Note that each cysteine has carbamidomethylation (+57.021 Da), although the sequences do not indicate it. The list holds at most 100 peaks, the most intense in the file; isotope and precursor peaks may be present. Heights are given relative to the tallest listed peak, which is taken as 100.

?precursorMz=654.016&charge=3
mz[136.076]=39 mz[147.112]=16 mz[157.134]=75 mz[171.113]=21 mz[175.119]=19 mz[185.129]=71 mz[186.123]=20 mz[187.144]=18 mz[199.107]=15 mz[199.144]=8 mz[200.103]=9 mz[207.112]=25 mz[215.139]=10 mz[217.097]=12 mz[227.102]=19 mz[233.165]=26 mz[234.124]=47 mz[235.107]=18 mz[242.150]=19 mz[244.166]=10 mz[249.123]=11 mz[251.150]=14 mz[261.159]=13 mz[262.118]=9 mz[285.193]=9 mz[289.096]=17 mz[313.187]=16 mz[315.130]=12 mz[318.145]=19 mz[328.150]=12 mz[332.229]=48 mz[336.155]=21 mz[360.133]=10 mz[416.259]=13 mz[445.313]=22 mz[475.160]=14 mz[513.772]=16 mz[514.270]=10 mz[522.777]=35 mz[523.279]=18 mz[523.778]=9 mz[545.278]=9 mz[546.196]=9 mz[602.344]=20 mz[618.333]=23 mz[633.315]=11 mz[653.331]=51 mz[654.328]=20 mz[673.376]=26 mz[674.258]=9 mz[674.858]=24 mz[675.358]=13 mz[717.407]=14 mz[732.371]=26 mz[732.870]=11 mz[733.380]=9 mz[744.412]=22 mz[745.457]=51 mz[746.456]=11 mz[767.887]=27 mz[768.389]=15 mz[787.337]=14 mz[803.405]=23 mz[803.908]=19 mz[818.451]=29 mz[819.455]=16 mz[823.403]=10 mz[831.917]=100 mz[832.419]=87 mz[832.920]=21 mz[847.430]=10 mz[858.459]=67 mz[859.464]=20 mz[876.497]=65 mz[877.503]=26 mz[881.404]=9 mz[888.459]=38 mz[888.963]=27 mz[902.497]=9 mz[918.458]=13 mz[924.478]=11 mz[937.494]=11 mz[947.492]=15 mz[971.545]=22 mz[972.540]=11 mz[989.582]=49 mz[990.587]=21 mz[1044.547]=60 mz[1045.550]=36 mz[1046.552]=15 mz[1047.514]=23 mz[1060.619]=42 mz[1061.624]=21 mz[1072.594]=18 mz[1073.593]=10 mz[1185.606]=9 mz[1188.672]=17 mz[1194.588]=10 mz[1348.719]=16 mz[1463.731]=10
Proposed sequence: LAIGAADCQALMSNVIGKK
Certainty: very high, 99%
PTMs: only the fixed ones
Formula: C83H146N24O26S2
Intensity explained: 50%
Cleavages seen: 14 of 18
Species: Nematostella vectensis
Observed mass: 1959.026 Da
Order not fixed by the main ion series: L1-A2, S13-V15, G17-K18
Fragment annotation: 147.11 = y1 +K | 332.23 = y3 +GK | 445.31 = y4 +I | 745.46 = y7 +SNV | 876.50 = y8 +M | 989.58 = y9 +L | 1060.62 = y10 +A | 1188.67 = y11 +Q | 1348.72 = y12 +C | 674.86 = y12++ | 1463.73 = y13 +D | 732.37 = y13++ | 767.89 = y14++ +A | 803.41 = y15++ +A | 831.92 = y16++ +G | 888.46 = y17++ +I | 185.13 = b2 +LA | 823.40 = y16-NH3++ | 157.13 = a2 | 171.11 = int(IG) | 186.12 = int(GK) | 200.10 = int(QA) | 242.15 = int(AIG) | 289.10 = int(CQ) | 313.19 = int(QAL) | 315.13 = int(GAAD) | 360.13 = int(CQA) | 475.16 = int(ADCQ) | 675.36 = y12++ isotope | 732.87 = y13++ isotope | 746.46 = y7 isotope | 768.39 = y14++ isotope | 803.91 = y15++ isotope | 832.42 = y16++ isotope | 832.92 = y16++ 2nd isotope | 877.50 = y8 isotope | 888.96 = y17++ isotope | 990.59 = y9 isotope | 1061.62 = y10 isotope

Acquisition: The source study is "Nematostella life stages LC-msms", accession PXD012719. Organism of origin: Nematostella vectensis. Protease for the digest: trypsin. Mass spectrometer: Q Exactive. Fragmentation method: HCD.